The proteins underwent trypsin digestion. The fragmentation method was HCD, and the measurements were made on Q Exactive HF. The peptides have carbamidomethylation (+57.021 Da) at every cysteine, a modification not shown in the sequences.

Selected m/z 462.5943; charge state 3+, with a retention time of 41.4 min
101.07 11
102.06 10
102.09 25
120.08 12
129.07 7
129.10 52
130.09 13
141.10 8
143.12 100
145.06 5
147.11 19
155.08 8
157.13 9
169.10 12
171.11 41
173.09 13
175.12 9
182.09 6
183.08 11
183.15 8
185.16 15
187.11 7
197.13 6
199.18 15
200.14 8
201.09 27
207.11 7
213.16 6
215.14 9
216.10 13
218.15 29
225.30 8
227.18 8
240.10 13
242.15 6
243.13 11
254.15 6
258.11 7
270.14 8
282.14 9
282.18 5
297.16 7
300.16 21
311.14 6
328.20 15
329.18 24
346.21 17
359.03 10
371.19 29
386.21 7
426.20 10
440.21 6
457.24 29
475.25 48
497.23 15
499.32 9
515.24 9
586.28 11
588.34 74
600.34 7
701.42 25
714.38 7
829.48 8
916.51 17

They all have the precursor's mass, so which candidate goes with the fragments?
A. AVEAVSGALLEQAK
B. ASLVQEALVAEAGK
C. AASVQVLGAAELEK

Candidate A: AVEAVSGALLEQAK. A count of matched b and y ions gives 11 for A, 2 for B and 3 for C.

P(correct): 99%
Peak assignments: 101.07 -> immonium Q; 102.06 -> immonium E; 129.07 -> internal GA; 129.10 -> y1-H2O; 130.09 -> y1-NH3; 143.12 -> a2; 145.06 -> internal SG; 147.11 -> y1; 169.10 -> internal VS-H2O; 171.11 -> b2; 173.09 -> internal EA-CO; 183.08 -> internal EA-H2O; 187.11 -> internal VS; 199.18 -> internal LL-CO; 200.14 -> y2-H2O; 201.09 -> internal EA; 215.14 -> internal LE-CO; 216.10 -> internal SGA; 218.15 -> y2; 227.18 -> internal LL; 240.10 -> internal EQ-H2O; 242.15 -> internal GAL; 243.13 -> internal LE; 258.11 -> internal EQ; 282.14 -> b3-H2O; 300.16 -> b3; 328.20 -> y3-H2O; 329.18 -> y3-NH3; 346.21 -> y3; 371.19 -> b4; 457.24 -> y4-H2O; 475.25 -> y4; 588.34 -> y5; 701.42 -> y6; 829.48 -> y8; 916.51 -> y9